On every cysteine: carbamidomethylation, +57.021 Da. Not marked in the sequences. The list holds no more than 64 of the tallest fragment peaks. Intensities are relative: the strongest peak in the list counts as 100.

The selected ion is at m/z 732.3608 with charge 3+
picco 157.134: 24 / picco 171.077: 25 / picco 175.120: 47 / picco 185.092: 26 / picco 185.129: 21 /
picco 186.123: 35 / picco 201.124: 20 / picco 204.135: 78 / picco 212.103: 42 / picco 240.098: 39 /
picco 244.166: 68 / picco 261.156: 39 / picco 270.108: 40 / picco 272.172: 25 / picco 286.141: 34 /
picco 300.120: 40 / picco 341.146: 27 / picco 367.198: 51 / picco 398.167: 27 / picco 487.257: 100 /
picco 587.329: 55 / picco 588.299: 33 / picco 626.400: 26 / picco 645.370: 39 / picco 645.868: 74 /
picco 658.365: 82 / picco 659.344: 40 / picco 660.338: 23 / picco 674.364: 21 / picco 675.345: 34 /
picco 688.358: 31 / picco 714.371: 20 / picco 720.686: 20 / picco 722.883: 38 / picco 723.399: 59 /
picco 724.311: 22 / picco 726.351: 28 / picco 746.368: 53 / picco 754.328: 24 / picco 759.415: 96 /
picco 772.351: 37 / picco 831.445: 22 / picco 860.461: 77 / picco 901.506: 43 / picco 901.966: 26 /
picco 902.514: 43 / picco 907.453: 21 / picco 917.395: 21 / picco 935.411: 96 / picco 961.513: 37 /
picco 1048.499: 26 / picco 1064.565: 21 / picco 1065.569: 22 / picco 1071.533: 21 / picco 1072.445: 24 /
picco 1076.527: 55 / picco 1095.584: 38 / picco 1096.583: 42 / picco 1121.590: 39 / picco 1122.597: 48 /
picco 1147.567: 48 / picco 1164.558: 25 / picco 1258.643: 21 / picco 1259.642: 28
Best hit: DDGKAPTSYIADTTTANAQVR [0.99]
Mods: none
Calculated mass: 2194.0502 Da
Mass error: +4.7 ppm
Cleavages seen: 10 of 20
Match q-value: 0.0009
Ions assigned:
y1	175.120
y5	587.329
y6	658.365
y7	759.415
y8	860.461
y9	961.513
y10	1076.527
y11	1147.567
b8	772.351
b9	935.411
b10	1048.499
b4-H2O	398.167
b9-H2O	917.395
precursor-H2O+++	726.351
int(PTS)	286.141

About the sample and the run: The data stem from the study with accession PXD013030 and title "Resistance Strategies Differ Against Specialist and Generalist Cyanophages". The sample: organism: Synechococcus; treatment: cyanophage infection. Proteins were proteolysed with trypsin. Precursors were fragmented using HCD; instrument: Q Exactive.